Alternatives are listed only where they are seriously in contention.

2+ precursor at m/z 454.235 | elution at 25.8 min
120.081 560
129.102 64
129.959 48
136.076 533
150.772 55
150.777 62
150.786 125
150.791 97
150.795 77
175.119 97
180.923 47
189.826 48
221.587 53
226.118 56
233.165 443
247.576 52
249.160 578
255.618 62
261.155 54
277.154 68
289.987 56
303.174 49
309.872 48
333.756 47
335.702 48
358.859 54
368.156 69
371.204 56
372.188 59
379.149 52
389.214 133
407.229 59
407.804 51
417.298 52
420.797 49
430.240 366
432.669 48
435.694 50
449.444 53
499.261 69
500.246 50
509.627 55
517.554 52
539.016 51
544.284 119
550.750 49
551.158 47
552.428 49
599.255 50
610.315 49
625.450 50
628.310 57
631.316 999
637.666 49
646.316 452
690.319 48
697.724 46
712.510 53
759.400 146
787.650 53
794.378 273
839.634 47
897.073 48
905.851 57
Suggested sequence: LYSNPASR (prob. 99%)
Mods: none; Calculated monoisotopic mass: 906.4559 Da; Share of listed intensity explained: 47%; Bonds covered: 6 of 7; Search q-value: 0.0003; Source protein: Glutathione S-transferase (CHLRE_15g636750v5, A0A2K3CWI2); Order not shown by the fragments: P5-A6
Interpreted peaks: 175.12 y1, 430.24 y4, 544.28 y5, 631.32 y6, 794.38 y7, 277.15 b2, 646.32 b6, 628.31 b6-18, 249.16 a2, 136.08 Imm-Y

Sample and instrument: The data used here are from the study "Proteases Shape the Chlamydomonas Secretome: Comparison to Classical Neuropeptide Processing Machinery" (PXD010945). Organism(s): Chlamydomonas reinhardtii. Enzyme: trypsin. The mass spectrometer used for acquisition was Orbitrap Fusion.